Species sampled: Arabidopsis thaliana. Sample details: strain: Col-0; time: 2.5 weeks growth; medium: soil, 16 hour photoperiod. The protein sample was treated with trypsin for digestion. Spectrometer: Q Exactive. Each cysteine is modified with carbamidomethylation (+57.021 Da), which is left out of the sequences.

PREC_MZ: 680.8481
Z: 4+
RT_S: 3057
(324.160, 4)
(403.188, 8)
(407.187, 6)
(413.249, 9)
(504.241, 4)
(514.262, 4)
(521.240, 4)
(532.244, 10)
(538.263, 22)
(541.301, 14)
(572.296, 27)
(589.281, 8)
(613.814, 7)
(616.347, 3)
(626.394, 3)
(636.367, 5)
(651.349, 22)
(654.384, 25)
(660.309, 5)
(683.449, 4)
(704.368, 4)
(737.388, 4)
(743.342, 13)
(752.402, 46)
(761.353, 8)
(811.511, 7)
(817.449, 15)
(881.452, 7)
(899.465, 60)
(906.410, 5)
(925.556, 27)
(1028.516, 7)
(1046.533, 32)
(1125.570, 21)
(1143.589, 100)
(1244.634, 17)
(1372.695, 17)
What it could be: {"DLLAQLYPSFAEGATPFFTLNW(kyn)SK": 0.40}
Observed mass: 2719.363 Da
Ions assigned: 1143.589 is y9; 899.465 is y7; 752.402 is y6; 1046.533 is y8; 572.296 is y9++; 654.384 is b6; 651.349 is y5; 538.263 is y4; 1125.570 is y9-H2O; 1372.695 is y12; 1244.634 is y10; 817.449 is b7; 541.301 is b5; 532.244 is int. PSFAE; 1028.516 is y8-H2O; 613.814 is y10-H2O++; 881.452 is y7-H2O; 636.367 is b6-H2O; 521.240 is y4-NH3; 626.394 is a6